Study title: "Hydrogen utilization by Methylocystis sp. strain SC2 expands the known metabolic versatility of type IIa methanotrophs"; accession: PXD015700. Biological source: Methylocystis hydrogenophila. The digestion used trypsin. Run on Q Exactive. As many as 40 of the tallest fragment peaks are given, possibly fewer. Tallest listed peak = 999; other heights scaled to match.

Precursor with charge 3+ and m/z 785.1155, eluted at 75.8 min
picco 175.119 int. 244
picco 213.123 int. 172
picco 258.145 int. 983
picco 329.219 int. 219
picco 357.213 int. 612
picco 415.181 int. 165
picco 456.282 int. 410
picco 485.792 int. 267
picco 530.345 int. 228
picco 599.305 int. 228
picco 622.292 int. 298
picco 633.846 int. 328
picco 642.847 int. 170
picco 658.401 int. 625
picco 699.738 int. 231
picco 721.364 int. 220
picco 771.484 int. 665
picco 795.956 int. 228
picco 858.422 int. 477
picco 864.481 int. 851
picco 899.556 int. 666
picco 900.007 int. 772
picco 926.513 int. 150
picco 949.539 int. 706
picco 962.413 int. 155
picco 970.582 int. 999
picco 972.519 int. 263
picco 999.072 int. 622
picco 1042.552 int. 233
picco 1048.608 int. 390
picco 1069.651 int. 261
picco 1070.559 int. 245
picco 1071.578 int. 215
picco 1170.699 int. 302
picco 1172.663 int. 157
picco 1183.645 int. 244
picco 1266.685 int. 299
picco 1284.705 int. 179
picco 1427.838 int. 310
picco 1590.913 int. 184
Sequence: TGVVVVAHYSGLTVAQLQNLRK
Probability correct: 99%
Calculated monoisotopic mass: 2352.3278 Da; Mass error: -1.3 ppm; Cleavages seen: 15 of 21; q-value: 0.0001; From protein: Large ribosomal subunit protein uL10 (rplJ, A0A3G8M165); Neutral mass: 2352.325 Da; Order not shown by the fragments: T1-V3, S10-G11, N19-K22
Interpreted peaks:
b3+ 258.145
a4+ 329.219
b4+ 357.213
b5+ 456.282
y8++ 485.792
y4+ 530.345
b13-H2O++ 633.846
b13++ 642.847
y5+ 658.401
y6+ 771.484
y14++ 795.956
y15++ 864.481
y7+ 899.556
y16++ 900.007
b9+ 926.513
y17++ 949.539
y8+ 970.582
y18++ 999.072
y19++ 1048.608
y9+ 1069.651
b11+ 1070.559
y10+ 1170.699
b12+ 1183.645
b13-H2O+ 1266.685
b13+ 1284.705
y13+ 1427.838
y14+ 1590.913